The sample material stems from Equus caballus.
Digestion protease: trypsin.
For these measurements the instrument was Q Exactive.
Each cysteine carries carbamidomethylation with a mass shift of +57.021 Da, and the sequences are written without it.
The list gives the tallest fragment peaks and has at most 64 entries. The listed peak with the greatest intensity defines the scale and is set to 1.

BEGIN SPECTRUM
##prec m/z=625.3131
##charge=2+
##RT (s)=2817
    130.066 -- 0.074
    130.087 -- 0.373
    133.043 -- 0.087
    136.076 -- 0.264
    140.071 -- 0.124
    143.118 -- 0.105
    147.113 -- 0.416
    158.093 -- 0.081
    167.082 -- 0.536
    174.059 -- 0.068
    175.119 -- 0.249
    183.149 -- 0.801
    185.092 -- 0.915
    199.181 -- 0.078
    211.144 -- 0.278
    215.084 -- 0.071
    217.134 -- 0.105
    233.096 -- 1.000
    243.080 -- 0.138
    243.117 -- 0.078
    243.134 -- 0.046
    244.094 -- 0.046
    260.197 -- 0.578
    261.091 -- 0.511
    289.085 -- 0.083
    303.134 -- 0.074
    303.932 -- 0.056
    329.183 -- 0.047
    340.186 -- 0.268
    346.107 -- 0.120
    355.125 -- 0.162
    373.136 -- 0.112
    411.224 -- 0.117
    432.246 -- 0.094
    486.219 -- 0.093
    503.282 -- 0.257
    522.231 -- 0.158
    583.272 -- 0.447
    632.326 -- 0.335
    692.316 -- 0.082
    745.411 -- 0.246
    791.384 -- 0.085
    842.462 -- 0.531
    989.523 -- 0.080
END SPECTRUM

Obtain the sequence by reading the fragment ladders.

For the precursor at m/z 625.3131 in charge state 2+, the neutral mass is 1248.612 Da.

We read the y series from the C-terminus, starting from water plus a proton (19.018):
y1 147.113: +128.095 = K
y2 260.197: +113.084 = L/I
y4 432.246: +172.049 = possibly D + G
y5 503.282: +71.036 = A
y6 632.326: +129.044 = E
y7 745.411: +113.085 = L/I
y8 842.462: +97.051 = P
y9 989.523: +147.061 = F
From the last y ion up to MH+: 260.10 = possibly E + M

So far the sequence reads [260.10]FPLEA[172.049]LK, with masses in place of the unread parts. L = Leu or Ile.

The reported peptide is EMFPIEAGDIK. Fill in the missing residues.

EM accounts for the 260.10 gap (calc. 260.083).
GD accounts for the 172.049 gap (calc. 172.048).
Whole peptide: calculated 1248.606 Da, measured 1248.612.

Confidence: firm
Explained peaks:
ion	m/z
y1-NH3	130.087
y1	147.113
internal PI-CO	183.149
internal PI	211.144
a2	233.096
b2-H2O	243.080
internal IE	243.134
internal AGD	244.094
y2	260.197
b2	261.091
internal PIE	340.186
internal EAGD	373.136
internal PIEA	411.224
y4	432.246
y5	503.282
internal PIEAGD	583.272
y6	632.326
y7	745.411
y8	842.462
y9	989.523